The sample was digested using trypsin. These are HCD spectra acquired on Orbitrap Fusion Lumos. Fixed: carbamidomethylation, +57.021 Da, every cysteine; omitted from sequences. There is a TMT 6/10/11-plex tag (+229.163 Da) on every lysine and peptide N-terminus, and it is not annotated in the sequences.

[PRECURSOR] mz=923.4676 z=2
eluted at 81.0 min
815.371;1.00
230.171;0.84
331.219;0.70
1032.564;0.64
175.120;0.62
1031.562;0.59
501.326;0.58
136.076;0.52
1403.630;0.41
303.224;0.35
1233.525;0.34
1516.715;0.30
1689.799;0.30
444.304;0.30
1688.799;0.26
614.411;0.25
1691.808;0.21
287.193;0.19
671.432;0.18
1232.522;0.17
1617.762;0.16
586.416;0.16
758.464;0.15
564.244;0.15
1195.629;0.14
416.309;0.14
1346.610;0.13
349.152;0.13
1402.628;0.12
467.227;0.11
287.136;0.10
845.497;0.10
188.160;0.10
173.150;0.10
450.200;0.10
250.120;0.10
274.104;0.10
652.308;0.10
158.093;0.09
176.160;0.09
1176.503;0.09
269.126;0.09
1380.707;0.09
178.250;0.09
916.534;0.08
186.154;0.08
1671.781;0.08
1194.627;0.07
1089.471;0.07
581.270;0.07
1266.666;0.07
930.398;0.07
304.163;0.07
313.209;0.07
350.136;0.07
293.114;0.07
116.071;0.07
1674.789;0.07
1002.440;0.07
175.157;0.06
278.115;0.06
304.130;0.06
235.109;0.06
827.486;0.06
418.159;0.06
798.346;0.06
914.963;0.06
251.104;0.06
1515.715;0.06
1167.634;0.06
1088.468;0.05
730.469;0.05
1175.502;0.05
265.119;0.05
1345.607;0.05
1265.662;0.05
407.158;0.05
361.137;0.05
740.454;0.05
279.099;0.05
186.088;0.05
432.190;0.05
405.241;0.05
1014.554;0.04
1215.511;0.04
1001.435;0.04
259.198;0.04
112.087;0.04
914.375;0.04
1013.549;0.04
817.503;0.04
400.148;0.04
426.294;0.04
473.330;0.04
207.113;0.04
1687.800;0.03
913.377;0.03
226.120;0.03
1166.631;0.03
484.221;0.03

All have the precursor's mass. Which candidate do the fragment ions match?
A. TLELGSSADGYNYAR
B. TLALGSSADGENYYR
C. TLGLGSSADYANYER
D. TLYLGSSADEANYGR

TLGLGSSADYANYER, candidate C.

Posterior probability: 0.99
Peaks accounted for: 112.087 (imm(R-NH3)); 136.076 (imm(Y)); 158.093 (y1-NH3); 175.120 (y1); 186.088 (internal AN); 207.113 (internal YA-CO); 230.171 (tag ion); 235.109 (internal YA); 250.120 (internal NY-CO); 251.104 (internal DY-CO); 265.119 (internal YE-CO); 274.104 (internal SAD); 278.115 (internal NY); 279.099 (internal DY); 287.136 (y2-NH3); 293.114 (internal YE); 303.224 (a1); 304.163 (y2); 331.219 (b1); 349.152 (internal YAN); 350.136 (internal ADY); 361.137 (internal SSAD); 407.158 (internal NYE); 416.309 (a2); 426.294 (b2-H2O); 444.304 (b2); 450.200 (y3-NH3); 467.227 (y3); 473.330 (a3); 501.326 (b3); 564.244 (y4-NH3); 581.270 (y4); 586.416 (a4); 614.411 (b4); 652.308 (y5); 671.432 (b5); 730.469 (a6); 740.454 (b6-H2O); 758.464 (b6); 798.346 (y6-NH3); 815.371 (y6); 817.503 (a7); 827.486 (b7-H2O); 845.497 (b7); 913.377 (y7-NH3); 914.375 (y7-NH3 isotope); 916.534 (b8); 930.398 (y7); 1001.435 (y8); 1013.549 (b9-H2O); 1014.554 (b9-H2O isotope); 1031.562 (b9); 1032.564 (b9 isotope); 1088.468 (y9); 1166.631 (a10); 1175.502 (y10); 1194.627 (b10); 1232.522 (y11); 1265.662 (b11); 1266.666 (b11 isotope); 1345.607 (y12); 1402.628 (y13); 1515.715 (y14)